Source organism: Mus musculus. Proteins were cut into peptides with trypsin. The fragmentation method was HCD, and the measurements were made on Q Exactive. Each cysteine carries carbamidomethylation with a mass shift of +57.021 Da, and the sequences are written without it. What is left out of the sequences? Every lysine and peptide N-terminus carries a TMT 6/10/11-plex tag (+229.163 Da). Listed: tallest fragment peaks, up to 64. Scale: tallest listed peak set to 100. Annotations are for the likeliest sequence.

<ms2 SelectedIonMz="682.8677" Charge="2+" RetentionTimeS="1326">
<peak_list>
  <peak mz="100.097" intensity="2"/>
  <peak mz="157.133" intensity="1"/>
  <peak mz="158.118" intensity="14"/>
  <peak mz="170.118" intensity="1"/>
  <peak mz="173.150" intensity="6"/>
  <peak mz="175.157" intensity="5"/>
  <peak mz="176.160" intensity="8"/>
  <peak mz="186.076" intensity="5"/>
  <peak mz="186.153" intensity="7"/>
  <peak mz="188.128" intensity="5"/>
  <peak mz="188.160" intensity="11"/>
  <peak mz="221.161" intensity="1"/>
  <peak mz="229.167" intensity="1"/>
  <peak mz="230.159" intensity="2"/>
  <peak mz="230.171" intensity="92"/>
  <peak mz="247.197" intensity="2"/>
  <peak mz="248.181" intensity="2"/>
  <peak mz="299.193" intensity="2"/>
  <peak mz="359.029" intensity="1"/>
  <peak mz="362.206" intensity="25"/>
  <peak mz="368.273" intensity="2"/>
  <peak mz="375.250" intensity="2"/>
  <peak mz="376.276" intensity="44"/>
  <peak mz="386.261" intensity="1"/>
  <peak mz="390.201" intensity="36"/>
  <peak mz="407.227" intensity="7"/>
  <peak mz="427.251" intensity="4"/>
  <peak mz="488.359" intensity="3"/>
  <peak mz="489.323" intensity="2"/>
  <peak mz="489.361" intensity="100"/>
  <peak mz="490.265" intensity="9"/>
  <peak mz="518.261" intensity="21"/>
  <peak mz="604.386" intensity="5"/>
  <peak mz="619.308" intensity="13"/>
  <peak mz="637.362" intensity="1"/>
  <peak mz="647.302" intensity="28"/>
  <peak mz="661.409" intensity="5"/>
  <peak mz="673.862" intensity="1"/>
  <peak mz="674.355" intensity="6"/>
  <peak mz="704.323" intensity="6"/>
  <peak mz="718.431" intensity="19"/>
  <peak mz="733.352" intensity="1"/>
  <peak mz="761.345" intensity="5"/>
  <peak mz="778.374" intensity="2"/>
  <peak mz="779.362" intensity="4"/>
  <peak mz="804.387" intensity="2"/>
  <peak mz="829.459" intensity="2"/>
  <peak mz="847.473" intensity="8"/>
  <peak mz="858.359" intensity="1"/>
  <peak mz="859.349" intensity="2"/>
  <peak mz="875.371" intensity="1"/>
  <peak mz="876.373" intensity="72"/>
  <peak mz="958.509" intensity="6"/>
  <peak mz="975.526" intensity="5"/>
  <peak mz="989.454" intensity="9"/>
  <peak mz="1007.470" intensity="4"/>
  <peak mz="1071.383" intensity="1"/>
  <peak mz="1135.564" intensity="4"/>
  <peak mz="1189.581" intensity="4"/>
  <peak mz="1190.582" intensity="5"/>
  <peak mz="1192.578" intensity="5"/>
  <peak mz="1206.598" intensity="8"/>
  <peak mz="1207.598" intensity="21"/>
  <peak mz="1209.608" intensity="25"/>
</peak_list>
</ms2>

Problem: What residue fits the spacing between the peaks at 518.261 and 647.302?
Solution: It works out to 129.041, which fits glutamate (E) (residue mass 129.043).

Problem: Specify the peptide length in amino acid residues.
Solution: 8 residues in total.

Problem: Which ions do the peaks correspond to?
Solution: 376.276 is y1+ | 489.361 is y2+ | 604.386 is y3+ | 661.409 is y4+ | 718.431 is y5+ | 847.473 is y6+ | 975.526 is y7+ | 390.201 is b1+ | 518.261 is b2+ | 647.302 is b3+ | 704.323 is b4+ | 761.345 is b5+ | 876.373 is b6+ | 989.454 is b7+ | 829.459 is y6-H2O+ | 958.509 is y7-NH3+ | 858.359 is b6-H2O+ | 859.349 is b6-NH3+ | 362.206 is a1+ | 490.265 is a2+ | 619.308 is a3+ | 733.352 is a5+ | 673.862 is prec-H2O++ | 674.355 is prec-NH3++ | 230.171 is intact tag

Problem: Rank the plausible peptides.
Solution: CQEGGDIK, 0.99